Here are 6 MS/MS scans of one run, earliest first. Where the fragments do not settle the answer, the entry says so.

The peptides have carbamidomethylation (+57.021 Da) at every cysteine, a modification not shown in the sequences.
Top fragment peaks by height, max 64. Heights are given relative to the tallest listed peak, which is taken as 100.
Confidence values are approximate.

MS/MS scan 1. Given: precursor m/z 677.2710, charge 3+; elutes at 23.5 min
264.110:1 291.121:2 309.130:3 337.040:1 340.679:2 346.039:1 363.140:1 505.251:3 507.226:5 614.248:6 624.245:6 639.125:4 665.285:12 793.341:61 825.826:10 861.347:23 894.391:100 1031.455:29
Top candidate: NGHADECNTHTGACLGCR [0.90]
Elemental formula: C76H120N30O30S3
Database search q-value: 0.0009
Measured neutral mass: 2028.791 Da
Order taken from the database: N1-H3, D5-E6, C7-T9, G12-A13, L15-R18
Fragment assignments:
505.25 → y4
665.29 → y5 +C
793.34 → y7 +GA
894.39 → y8 +T
1031.46 → y9 +H
825.83 → y14++
861.35 → y15++ +A
309.13 → b3 +NGH
624.25 → b6 +ADE
507.23 → y9-H2O++
291.12 → b3-H2O
363.14 → b4-NH3

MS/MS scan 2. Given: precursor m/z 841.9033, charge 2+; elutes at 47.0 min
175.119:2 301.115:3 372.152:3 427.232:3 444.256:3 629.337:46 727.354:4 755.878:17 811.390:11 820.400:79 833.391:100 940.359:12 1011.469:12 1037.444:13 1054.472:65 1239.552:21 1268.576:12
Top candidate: [+43.0058]-EQAWQRPDGQPATR [0.40]
Measured neutral mass: 1681.792 Da
Fragment assignments:
175.12 → y1 +R
444.26 → y4 +PAT
629.34 → y6 +GQ
755.88 → y13++
301.12 → b2 +[+43.0058]-EQ
372.15 → b3 +A
1054.47 → b8
1239.55 → b10 +GQ
427.23 → y4-NH3
1037.44 → b8-NH3
833.39 → parent-NH3++

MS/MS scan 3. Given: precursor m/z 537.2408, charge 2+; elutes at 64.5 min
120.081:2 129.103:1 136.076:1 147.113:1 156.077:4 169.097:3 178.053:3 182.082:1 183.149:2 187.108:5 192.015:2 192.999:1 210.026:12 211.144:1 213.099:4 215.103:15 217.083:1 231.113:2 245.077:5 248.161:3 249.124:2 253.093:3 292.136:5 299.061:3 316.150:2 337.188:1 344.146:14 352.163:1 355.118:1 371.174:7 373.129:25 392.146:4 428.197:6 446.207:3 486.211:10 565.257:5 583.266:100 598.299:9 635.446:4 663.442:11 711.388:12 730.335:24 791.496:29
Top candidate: VDEFPLCGH [0.99]
Elemental formula: C47H68N12O15S
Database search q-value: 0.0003
Measured neutral mass: 1072.467 Da
Order taken from the database: V1-D2
Fragment assignments:
156.08 → y1 +H
213.10 → y2 +G
373.13 → y3 +C
486.21 → y4 +L
583.27 → y5 +P
292.14 → y5++
730.34 → y6 +F
215.10 → b2 +VD
344.15 → b3 +E
355.12 → y3-H2O
187.11 → a2
316.15 → a3
183.15 → int. PL-CO
211.14 → int. PL
217.08 → int. DE-CO
245.08 → int. DE
371.17 → int. PLC
392.15 → int. DEF
428.20 → int. PLCG
120.08 → F immonium

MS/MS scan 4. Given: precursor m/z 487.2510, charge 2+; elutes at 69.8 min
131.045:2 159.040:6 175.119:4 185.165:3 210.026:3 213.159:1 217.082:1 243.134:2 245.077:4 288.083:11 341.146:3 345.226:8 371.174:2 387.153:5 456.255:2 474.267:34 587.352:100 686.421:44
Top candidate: [+43.0058]-DEVIEAVR [0.90]
Elemental formula: C40H68N12O16
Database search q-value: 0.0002
Measured neutral mass: 972.487 Da
Order taken from the database: A6-V7
Fragment assignments:
175.12 → y1 +R
345.23 → y3 +AV
474.27 → y4 +E
587.35 → y5 +I
686.42 → y6 +V
159.04 → b1 +[+43.0058]-D
288.08 → b2 +E
387.15 → b3 +V
456.26 → y4-H2O
131.05 → a1
185.17 → int. VI-CO
213.16 → int. VI
243.13 → int. IE

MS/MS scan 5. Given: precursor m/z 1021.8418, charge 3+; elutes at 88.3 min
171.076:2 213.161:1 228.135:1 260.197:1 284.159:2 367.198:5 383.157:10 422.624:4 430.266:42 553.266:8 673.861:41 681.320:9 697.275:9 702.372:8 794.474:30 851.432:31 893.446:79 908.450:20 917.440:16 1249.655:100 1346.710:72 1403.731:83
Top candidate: GIP[+15.9949]GPVGEQGLP[+15.9949]GSP[+15.9949]GPDGPP[+15.9949]GPMGPPGLP[+15.9949]GLK [0.30]; else GIP[+15.9949]GPVGEQGLP[+15.9949]GSP[+15.9949]GPDGPPGPM[+15.9949]GPPGLP[+15.9949]GLK [0.05]
Positional isomers that this scan does not fully resolve.
Measured neutral mass: 3062.504 Da
Fragment assignments, assuming the first:
260.20 → y2 +LK
430.27 → y4 +P[+15.9949]G
794.47 → y8
1249.66 → y13
1346.71 → y14 +P
673.86 → y14++
1403.73 → y15 +G
702.37 → y15++
893.45 → y19++
284.16 → b3 +GIP[+15.9949]
851.43 → b9
908.45 → b10 +G
171.08 → int. P[+15.9949]G
367.20 → int. P[+15.9949]GPV
383.16 → int. P[+15.9949]GPD
553.27 → int. P[+15.9949]GPVGE

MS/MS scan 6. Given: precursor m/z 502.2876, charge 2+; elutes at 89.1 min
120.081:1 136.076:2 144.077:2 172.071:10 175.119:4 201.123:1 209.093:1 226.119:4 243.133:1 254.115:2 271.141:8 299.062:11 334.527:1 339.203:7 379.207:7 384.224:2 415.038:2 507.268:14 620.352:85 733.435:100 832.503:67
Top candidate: [+43.0058]-QVIIQGFR [0.85]
Elemental formula: C45H74N14O12
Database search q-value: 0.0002
Measured neutral mass: 1002.561 Da
Order taken from the database: G6-F7
Fragment assignments:
175.12 → y1 +R
379.21 → y3 +GF
507.27 → y4 +Q
620.35 → y5 +I
733.44 → y6 +I
832.50 → y7 +V
172.07 → b1 +[+43.0058]-Q
271.14 → b2 +V
384.22 → b3 +I
254.12 → b2-NH3
144.08 → a1
120.08 → F immonium

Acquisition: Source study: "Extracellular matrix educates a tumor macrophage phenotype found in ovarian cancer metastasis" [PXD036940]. Species sampled: Homo sapiens. Proteolytic enzyme: trypsin. Tandem mass spectra were obtained on Q Exactive.